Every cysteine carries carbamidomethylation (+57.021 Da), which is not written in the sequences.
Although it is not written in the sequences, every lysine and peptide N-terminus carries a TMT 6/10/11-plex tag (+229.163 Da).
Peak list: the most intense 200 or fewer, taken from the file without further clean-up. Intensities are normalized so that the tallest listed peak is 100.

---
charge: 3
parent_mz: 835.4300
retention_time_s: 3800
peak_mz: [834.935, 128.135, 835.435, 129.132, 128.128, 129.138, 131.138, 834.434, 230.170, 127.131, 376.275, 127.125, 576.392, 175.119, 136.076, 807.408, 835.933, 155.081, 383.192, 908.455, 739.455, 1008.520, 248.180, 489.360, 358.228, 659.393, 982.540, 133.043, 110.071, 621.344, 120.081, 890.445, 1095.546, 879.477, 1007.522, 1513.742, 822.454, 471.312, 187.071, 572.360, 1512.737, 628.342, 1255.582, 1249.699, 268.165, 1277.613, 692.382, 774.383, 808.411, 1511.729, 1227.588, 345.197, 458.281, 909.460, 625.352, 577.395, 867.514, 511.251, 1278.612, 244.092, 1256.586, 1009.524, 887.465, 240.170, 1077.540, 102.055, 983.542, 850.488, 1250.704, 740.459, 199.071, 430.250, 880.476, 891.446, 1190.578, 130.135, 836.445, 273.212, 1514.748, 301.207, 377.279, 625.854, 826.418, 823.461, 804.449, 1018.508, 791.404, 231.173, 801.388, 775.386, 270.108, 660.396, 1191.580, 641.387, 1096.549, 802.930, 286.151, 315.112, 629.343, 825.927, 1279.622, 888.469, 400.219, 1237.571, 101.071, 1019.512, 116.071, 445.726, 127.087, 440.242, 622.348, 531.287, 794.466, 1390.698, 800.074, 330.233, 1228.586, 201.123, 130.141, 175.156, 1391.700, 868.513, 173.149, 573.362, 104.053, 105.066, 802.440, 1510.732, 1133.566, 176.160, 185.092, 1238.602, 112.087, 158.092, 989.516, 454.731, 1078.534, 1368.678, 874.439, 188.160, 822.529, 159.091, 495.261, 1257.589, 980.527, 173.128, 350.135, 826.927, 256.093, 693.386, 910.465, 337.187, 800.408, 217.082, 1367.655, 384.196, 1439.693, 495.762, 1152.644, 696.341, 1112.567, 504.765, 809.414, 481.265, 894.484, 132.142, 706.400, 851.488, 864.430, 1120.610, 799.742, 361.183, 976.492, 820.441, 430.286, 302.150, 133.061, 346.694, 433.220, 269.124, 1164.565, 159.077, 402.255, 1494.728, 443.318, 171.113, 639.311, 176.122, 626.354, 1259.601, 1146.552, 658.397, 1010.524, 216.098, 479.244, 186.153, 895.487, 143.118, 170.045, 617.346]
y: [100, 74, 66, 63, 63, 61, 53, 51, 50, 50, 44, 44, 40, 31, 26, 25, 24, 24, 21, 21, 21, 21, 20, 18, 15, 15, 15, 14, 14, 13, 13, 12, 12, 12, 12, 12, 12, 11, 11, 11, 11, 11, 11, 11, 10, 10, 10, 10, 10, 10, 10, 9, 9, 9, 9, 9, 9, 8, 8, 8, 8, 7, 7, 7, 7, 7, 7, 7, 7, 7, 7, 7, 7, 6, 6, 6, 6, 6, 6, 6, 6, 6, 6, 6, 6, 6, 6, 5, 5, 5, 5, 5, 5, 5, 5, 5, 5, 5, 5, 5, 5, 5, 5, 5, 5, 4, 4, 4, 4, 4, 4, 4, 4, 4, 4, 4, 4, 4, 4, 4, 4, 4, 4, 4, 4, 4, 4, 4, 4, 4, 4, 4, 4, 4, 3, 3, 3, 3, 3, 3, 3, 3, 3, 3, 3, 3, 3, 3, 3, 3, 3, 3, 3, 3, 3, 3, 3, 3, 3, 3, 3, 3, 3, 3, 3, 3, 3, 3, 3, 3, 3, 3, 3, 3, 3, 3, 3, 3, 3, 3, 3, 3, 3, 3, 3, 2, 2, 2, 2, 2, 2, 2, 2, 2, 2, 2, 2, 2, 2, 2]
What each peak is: 376.275 is y1+; 489.360 is y2+; 576.392 is y3+; 739.455 is y4+; 867.514 is y5+; 982.540 is y6+; 1152.644 is y8+; 1249.699 is y9+; 625.352 is y9++; 358.228 is b1+; 471.312 is b2+; 572.360 is b3+; 659.393 is b4+; 822.454 is b5+; 879.477 is b6+; 1008.520 is b7+; 1095.546 is b8+; 1255.582 is b9+; 850.488 is y5-NH3+; 641.387 is b4-H2O+; 804.449 is b5-H2O+; 1077.540 is b8-H2O+; 1237.571 is b9-H2O+; 330.233 is a1+; 443.318 is a2+; 794.466 is a5+; 851.488 is a6+; 980.527 is a7+; 1227.588 is a9+; 268.165 is PGL internal; 315.112 is CPG internal; 350.135 is YGE internal; 383.192 is PGLD internal; 511.251 is PGLDQ internal; 101.071 is immonium Q; 102.055 is immonium E; 133.043 is immonium C(cam); 136.076 is immonium Y; 230.170 is intact tag; 127.125 is tag reporter; 127.131 is tag reporter; 128.128 is tag reporter; 128.135 is tag reporter; 129.132 is tag reporter; 129.138 is tag reporter; 130.135 is tag reporter; 130.141 is tag reporter; 131.138 is tag reporter; 132.142 is tag reporter 13C; 231.173 is intact tag 13C; 377.279 is y1+ 13C; 384.196 is PGLD internal 13C; 573.362 is b3+ 13C; 577.395 is y3+ 13C; 625.854 is y9++ 13C; 626.354 is y9++ 13C2; 660.396 is b4+ 13C; 740.459 is y4+ 13C; 823.461 is b5+ 13C; 868.513 is y5+ 13C; 880.476 is b6+ 13C; 983.542 is y6+ 13C; 1009.524 is b7+ 13C; 1010.524 is b7+ 13C2; 1078.534 is b8-H2O+ 13C; 1096.549 is b8+ 13C; 1228.586 is a9+ 13C; 1250.704 is y9+ 13C; 1256.586 is b9+ 13C; 1257.589 is b9+ 13C2
Ranked matches:
* QITSYGESCPGLDQYSIK, probability 0.99
Formula: C104[13C]8H176N24[15N]2O36S | Matched intensity: 52% | Bond coverage: 16 of 17
Probable co-eluting peptide: AENTELMLSFQR, 2+, precursor 834.43. Ions: 175.119 is y1+; 430.250 is b2+; 774.383 is b5+; 887.465 is b6+; 894.484 is y7+; 1018.508 is b7+; 1367.655 is y11+

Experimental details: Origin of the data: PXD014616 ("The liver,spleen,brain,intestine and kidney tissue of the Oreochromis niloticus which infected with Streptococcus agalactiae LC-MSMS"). Species of origin: Oreochromis niloticus niloticus. Conditions of this sample: fraction: 10. Digestion protease: trypsin. Run on Q Exactive, fragmented with HCD.